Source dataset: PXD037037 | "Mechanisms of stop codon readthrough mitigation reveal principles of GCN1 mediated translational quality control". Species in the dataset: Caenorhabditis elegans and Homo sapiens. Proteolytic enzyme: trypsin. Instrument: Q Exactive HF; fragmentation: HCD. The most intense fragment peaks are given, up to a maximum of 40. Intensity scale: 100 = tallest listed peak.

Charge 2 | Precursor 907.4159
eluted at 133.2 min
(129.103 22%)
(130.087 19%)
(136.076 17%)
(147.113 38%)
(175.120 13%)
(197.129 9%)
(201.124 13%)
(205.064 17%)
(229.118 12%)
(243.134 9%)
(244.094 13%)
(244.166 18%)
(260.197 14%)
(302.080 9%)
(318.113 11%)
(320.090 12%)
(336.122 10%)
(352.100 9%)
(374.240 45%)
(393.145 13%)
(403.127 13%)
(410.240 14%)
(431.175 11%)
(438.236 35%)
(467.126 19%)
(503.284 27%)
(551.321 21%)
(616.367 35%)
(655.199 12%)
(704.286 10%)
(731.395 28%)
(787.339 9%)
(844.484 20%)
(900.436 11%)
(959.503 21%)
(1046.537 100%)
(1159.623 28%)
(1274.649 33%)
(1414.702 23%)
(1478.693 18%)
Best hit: TSM[+15.9949]GM[+15.9949]DISDLDLENIK
P(correct): 99%
PTMs: oxidation on M3 and oxidation on M5; Precursor error: +2.8 ppm; Explained intensity: 77%; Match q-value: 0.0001; Taxon: Caenorhabditis elegans; Residues the ladder does not order: T1-M3
Annotation:
(129.103 22%) y1-H2O
(130.087 19%) y1-NH3
(136.076 17%) unknown
(147.113 38%) y1
(175.120 13%) unknown
(197.129 9%) unknown
(201.124 13%) IS internal
(205.064 17%) M[+15.9949]G internal
(229.118 12%) DI internal
(243.134 9%) LE internal
(244.094 13%) EN internal
(244.166 18%) unknown
(260.197 14%) y2
(302.080 9%) unknown
(318.113 11%) b3-H2O
(320.090 12%) GM[+15.9949]D internal
(336.122 10%) b3
(352.100 9%) M[+15.9949]GM[+15.9949] internal
(374.240 45%) y3
(393.145 13%) b4
(403.127 13%) unknown
(410.240 14%) unknown
(431.175 11%) DISD internal
(438.236 35%) unknown
(467.126 19%) M[+15.9949]GM[+15.9949]D internal
(503.284 27%) y4
(551.321 21%) unknown
(616.367 35%) y5
(655.199 12%) unknown
(704.286 10%) unknown
(731.395 28%) y6
(787.339 9%) unknown
(844.484 20%) y7
(900.436 11%) unknown
(959.503 21%) y8
(1046.537 100%) y9
(1159.623 28%) y10
(1274.649 33%) y11
(1414.702 23%) y13-CH4SO
(1478.693 18%) y13